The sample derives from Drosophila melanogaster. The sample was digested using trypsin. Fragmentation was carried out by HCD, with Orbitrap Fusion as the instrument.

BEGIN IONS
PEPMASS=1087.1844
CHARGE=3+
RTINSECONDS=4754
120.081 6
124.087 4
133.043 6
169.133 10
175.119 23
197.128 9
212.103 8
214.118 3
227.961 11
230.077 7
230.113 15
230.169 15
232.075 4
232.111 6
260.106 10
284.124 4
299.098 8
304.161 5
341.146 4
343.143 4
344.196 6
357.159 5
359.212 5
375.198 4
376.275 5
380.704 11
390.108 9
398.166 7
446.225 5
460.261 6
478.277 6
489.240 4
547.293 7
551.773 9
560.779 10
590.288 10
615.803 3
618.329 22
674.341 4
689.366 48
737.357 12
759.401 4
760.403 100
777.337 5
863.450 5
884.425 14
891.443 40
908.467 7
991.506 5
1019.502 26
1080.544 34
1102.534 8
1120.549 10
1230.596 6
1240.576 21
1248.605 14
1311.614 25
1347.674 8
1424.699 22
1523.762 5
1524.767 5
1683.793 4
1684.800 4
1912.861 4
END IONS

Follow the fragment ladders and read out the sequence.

Since the precursor at m/z 1087.1844 has charge 3+, its neutral mass is 3258.531 Da.

y series | from C-terminus | start H2O + H+ (19.018):
y1 175.119: +156.101 = R
y2 304.161: +129.042 = E
y3 375.198: +71.037 = A
y4 489.240: +114.042 = N
y5 590.288: +101.048 = T
y6 737.357: +147.069 = F
y7 884.425: +147.068 = F
y9 1080.544: +196.119 = a gap that fits P + V (order open)
y10 1240.576: +160.032 = C(+57.02)
y11 1311.614: +71.038 = A
y12 1424.699: +113.085 = L/I
y13 1523.762: +99.063 = V
y14 1683.793: +160.031 = C(+57.02)
y16 1912.861: +229.068 = a gap that fits D + N (order open)
The last y ion falls 1346.68 short of MH+, which corresponds to residues left unassigned

Starting from a proton (1.007), the b series reads from the N-terminus:
b1 359.212: +358.205 = E with the terminal +229.16
b2 460.261: +101.049 = T
b3 547.293: +87.032 = S
b4 618.329: +71.036 = A
b5 689.366: +71.037 = A
b6 760.403: +71.037 = A
b7 891.443: +131.040 = M
b8 1019.502: +128.059 = Q
b9 1120.549: +101.047 = T
b10 1248.605: +128.056 = Q
b11 1347.674: +99.069 = V

These singly charged ions give only part of the sequence: (+229.16)-ETSAAAMQTQV[229.068]C(+57.02)VLAC(+57.02)[196.119]FFTNAER. L is written for L/I.

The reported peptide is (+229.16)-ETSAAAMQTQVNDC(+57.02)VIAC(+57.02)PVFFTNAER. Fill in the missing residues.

The gap of 229.068 is ND, calculated 229.070.
The gap of 196.119 is PV, calculated 196.121.
Calculated mass 3258.531 Da; observed 3258.531 Da.

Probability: 99%
Ion assignments:
- immonium F, 120.081
- immonium C(cam), 133.043
- internal PV-28, 169.133
- y1, 175.119
- internal PV, 197.128
- internal QT-18, 212.103
- internal VN, 214.118
- internal ND, 230.077
- internal QT, 230.113
- tag ion, 230.169
- internal AC(+57.02), 232.075
- internal MQ-28, 232.111
- internal MQ, 260.106
- y2, 304.161
- internal PVF, 344.196
- internal C(+57.02)PV, 357.159
- b1, 359.212
- y3, 375.198
- internal NDC(+57.02), 390.108
- b2, 460.261
- y4, 489.240
- b3, 547.293
- y5, 590.288
- b4, 618.329
- b5, 689.366
- y6, 737.357
- b6, 760.403
- a7, 863.450
- y7, 884.425
- b7, 891.443
- a8, 991.506
- b8, 1019.502
- y9, 1080.544
- b9-18, 1102.534
- b9, 1120.549
- b10-18, 1230.596
- y10, 1240.576
- b10, 1248.605
- y11, 1311.614
- b11, 1347.674
- y12, 1424.699
- y13, 1523.762
- y13+i, 1524.767
- y14, 1683.793
- y14+i, 1684.800
- y16, 1912.861